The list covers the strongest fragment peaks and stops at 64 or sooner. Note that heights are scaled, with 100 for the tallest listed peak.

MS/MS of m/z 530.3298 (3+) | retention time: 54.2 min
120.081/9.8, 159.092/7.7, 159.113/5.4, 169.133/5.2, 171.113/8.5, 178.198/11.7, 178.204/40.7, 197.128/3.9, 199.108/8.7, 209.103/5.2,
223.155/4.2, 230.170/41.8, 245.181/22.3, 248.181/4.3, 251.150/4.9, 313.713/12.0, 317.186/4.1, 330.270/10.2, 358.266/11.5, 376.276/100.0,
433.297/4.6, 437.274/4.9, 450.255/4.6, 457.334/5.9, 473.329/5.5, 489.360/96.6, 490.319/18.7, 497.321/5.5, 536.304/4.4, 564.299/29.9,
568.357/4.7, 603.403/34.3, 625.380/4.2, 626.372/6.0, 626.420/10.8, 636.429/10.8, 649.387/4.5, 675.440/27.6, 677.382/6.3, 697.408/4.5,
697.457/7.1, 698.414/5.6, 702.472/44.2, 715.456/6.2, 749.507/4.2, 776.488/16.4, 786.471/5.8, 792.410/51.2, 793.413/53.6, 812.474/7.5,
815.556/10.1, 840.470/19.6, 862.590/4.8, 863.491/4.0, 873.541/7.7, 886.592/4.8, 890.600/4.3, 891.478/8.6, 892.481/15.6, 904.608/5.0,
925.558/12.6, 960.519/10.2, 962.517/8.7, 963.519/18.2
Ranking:
#1 RQIVAGTNLFIK(+229.16) | 99%
Formula: C70[13C]4H126N19[15N]O18; Observed mass: 1587.968 Da; Stretches of unproven order: R1-V4, T7-N8
Matched peaks:
- y1, 376.276
- y2, 489.360
- y2++, 245.181
- y3, 636.429
- y4, 749.507
- b4, 497.321
- b5, 568.357
- b6, 625.380
- b8, 840.470
- y1-H2O, 358.266
- a8, 812.474
- F immonium, 120.081
- intact tag, 230.170

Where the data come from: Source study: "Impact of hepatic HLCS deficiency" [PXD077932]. The biological material was derived from Mus musculus. Conditions of this sample: run type: fraction series; material: liver; genotype: Hlcs floxed; time: 24 h fasted; tmt mix: eGFP-injected control and iCre-injected Hlcs liver knockout; fraction: 7. Proteolysis was carried out with trypsin. Fragment spectra were generated by HCD and measured on Orbitrap Fusion Lumos.